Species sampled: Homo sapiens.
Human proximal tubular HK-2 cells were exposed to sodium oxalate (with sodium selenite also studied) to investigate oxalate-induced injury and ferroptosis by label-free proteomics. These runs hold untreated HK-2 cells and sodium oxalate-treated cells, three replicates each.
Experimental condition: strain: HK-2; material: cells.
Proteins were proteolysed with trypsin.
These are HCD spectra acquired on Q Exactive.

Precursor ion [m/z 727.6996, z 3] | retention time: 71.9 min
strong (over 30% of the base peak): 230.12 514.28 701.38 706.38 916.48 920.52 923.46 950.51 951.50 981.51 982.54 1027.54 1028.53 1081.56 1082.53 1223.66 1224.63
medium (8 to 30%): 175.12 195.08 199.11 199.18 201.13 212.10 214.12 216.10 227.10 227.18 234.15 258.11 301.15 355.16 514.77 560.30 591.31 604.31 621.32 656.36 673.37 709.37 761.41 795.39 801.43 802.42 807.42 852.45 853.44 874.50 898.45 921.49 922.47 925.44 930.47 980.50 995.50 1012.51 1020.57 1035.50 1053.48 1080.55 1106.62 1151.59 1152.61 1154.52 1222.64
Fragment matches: 175.12 -> y1+, 560.30 -> y4+, 673.37 -> y5+, 801.43 -> y6+, 930.47 -> y7+, 1027.54 -> y8+, 514.28 -> y8++, 199.11 -> b2+, 1053.48 -> b10+, 1154.52 -> b11+, 656.36 -> y5-NH3+
Likeliest peptide: TPTPGHIMSMTPEQLQAWR, high
Formula: C95H149N27O28S2 | Precursor mass error: +12.0 ppm | Share of listed intensity explained: 19% | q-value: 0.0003 | Source protein: Splicing factor 3B subunit 1 (SF3B1, O75533) | Residues: 369-387 | Organism: Homo sapiens | Neutral mass: 2180.077 Da | Residues whose order the peaks leave open: T1-P2, T3-M10, Q16-W18